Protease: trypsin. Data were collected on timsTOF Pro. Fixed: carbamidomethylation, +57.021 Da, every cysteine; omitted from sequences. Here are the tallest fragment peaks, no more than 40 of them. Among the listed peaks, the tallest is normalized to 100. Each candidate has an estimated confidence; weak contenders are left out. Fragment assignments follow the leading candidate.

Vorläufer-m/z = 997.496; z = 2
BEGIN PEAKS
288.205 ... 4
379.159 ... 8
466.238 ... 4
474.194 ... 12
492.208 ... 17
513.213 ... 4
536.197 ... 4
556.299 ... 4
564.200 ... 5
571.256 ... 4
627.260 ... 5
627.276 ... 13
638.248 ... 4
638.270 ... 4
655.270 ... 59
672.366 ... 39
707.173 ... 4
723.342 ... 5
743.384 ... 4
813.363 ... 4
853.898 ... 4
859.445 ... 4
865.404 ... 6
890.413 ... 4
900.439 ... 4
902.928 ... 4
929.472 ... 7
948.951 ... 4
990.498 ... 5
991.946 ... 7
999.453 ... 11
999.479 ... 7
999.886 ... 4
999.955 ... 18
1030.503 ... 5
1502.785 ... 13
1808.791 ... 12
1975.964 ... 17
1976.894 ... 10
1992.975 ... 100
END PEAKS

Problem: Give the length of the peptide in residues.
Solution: Residues: 17.

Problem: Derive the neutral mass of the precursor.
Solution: Multiplying (m/z − 1.00728) by 2 gives a neutral mass of 1992.977 Da.

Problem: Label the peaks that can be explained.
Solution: y(2) +IR at 288.205, y(6) at 672.366, y(8) +EQ at 929.472, y(9) +T at 1030.503, y(13) at 1502.785, y(15)++ +SQ at 859.445, b(4) at 492.208, b(5) +Y at 655.270, b(7) +PI at 865.404, y(10)-H2O++ at 556.299, y(13)-NH3++ at 743.384, b(4)-H2O at 474.194, b(5)-NH3 at 638.248, a(5) at 627.276, SQY internal at 379.159

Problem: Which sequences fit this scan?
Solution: FESQYPIVTEQPSAEIR
Conf.: firm

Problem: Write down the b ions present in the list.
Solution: b4, b5 and b7.

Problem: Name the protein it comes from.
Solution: SWI/SNF global transcription activator complex subunit SWP82 (SWP82, P43554), residues 270 to 286.

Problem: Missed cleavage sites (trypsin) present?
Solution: No site was missed.

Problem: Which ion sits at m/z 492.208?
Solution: The peak at m/z 492.208 is the ion b(4), which here means the first 4 residues (FESQ), charge 1+.